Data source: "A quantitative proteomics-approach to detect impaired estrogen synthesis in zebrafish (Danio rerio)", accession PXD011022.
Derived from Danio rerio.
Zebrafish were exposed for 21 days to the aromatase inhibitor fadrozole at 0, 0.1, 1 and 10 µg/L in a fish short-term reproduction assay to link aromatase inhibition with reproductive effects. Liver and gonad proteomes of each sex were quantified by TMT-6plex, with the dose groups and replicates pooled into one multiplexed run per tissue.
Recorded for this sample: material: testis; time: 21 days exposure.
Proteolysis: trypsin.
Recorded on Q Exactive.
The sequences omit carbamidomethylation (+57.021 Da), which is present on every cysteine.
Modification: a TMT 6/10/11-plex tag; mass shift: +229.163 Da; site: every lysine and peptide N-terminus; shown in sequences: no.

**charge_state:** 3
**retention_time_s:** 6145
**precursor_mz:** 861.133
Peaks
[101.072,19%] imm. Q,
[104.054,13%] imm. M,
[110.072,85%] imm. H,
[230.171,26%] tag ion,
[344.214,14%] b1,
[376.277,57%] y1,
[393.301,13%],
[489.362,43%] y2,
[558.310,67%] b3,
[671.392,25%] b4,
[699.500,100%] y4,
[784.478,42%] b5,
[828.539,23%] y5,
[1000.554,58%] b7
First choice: NVDLLSEMLQEHDEPILK (prob. 99%)
Modified residues: only the fixed ones; Molecular formula: C108[13C]8H191N25[15N]2O36S; Calculated mass: 2580.3875 Da; Bonds covered: 9 of 17; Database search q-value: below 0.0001; Protein: Nucleosome assembly protein 1-like 1 isoform X1 (nap1l1, A0A8M2BJ06); Neutral mass: 2580.377 Da; Residues the ladder does not order: V2-D3, S6-E7, M8-D13, P15-I16